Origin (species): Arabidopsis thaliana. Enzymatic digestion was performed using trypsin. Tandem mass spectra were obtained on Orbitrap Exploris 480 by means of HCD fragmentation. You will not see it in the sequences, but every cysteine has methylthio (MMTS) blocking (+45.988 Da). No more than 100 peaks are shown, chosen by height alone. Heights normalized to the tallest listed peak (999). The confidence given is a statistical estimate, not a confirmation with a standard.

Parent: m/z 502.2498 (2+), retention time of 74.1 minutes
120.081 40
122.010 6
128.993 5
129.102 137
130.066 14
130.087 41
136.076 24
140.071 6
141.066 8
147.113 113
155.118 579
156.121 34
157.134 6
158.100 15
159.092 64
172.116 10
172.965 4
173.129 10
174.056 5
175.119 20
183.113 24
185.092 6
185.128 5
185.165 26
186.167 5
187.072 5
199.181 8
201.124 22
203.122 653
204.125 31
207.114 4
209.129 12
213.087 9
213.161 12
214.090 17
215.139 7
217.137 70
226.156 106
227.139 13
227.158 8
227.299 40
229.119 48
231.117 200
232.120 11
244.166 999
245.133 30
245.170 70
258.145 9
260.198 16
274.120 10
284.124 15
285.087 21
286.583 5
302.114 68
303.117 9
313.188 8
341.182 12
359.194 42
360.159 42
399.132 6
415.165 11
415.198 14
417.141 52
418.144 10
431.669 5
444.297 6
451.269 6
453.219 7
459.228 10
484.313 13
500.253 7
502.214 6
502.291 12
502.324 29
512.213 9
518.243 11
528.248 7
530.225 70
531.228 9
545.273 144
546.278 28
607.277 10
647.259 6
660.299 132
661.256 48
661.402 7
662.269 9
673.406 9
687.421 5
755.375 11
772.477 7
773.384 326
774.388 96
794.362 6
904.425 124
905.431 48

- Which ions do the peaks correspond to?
  147.113 y1, 244.166 y2, 359.194 y3, 545.273 y4, 660.299 y5, 773.384 y6, 904.425 y7, 231.117 b2, 459.228 b4, 129.102 y1-H2O, 130.087 y1-NH3, 226.156 y2-H2O, 227.139 y2-NH3, 341.182 y3-H2O, 528.248 y4-NH3, 755.375 y6-H2O, 203.122 a2, 185.092 int. DP-CO, 201.124 int. LD-CO, 213.087 int. DP, 217.137 int. ML-CO, 229.119 int. LD, 245.133 int. ML, 274.120 int. DW-CO, 302.114 int. DW, 360.159 int. MLD, 415.198 int. LDW, 417.141 int. DWD, 530.225 int. LDWD, 159.092 Imm-W, 204.125 a2 13C, 227.158 y2-H2O 13C, 232.120 b2 13C, 245.170 y2 13C, 303.117 int. DW 13C, 418.144 int. DWD 13C, 531.228 int. LDWD 13C, 546.278 y4 13C, 774.388 y6 13C, 905.431 y7 13C

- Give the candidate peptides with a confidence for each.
  VMLDWDPK
Probability: 99%

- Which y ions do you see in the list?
  y1, y2, y3, y4, y5, y6 and y7.

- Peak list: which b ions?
  b2 and b4.